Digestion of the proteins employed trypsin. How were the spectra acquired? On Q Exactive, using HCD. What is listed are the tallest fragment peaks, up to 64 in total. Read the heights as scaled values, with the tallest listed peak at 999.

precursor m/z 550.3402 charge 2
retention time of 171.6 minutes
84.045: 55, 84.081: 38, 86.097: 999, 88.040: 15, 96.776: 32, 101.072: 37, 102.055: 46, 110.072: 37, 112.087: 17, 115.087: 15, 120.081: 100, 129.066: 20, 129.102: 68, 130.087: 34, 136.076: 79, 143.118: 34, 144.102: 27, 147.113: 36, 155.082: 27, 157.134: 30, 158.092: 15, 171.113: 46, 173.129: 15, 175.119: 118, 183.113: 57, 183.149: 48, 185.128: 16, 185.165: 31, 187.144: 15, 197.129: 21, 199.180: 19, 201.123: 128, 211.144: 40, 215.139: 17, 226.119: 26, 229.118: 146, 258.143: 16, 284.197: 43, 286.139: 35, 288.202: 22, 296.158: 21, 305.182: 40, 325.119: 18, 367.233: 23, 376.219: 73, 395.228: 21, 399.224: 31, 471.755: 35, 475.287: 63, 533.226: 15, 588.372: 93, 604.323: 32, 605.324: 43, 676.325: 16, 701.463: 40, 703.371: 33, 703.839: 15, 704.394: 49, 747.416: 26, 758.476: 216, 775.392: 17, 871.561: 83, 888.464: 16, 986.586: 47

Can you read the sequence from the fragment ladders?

With m/z 550.3402 and charge 2+, the precursor has a neutral mass of 1098.666 Da.

The y series goes from the C-terminus, and its starting value is water plus a proton (19.018):
y1 147.113: +128.095 = K
y3 305.182: +158.069 = a gap that could be A + S, or G + T
y4 376.219: +71.037 = A
y5 475.287: +99.068 = V
y6 588.372: +113.085 = L/I
y8 758.476: +170.104 = a gap that could be A + V, or G + L/I
y9 871.561: +113.085 = L/I
y10 986.586: +115.025 = D
What is left from the last y ion to MH+: 113.09 = L/I

The b series goes from the N-terminus, and its starting value is a proton (1.007):
b2 229.118: +228.111 = a gap that could be D + L/I, or E + V, or M + P
b4 399.224: +170.106 = a gap that could be A + V, or G + L/I

Joining the ladders at b 399.224 and y 758.476: 57.02 = G
Joining the ladders at b 399.224 and y 588.372: 113.08 = L/I

These steps get as far as LDLGLLVA<158.069>K, leaving the gaps open. L is written for L/I.

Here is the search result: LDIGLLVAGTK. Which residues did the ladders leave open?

158.069: GT, 158.069 by calculation
Its calculated mass is 1098.665 Da, and the precursor gives 1098.666.

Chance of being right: 0.99
Interpreted peaks:
mz,ion
84.081,imm(K-NH3)
86.097,imm(L/I)
88.040,imm(D)
101.072,int. AG-CO
129.066,int. AG
129.102,y1-H2O
130.087,y1-NH3
143.118,int. IG-CO
147.113,y1
171.113,int. IG
201.123,a2
229.118,b2
284.197,int. IGL
286.139,int. DIG
305.182,y3
376.219,y4
399.224,b4
475.287,y5
588.372,y6
758.476,y8
871.561,y9
986.586,y10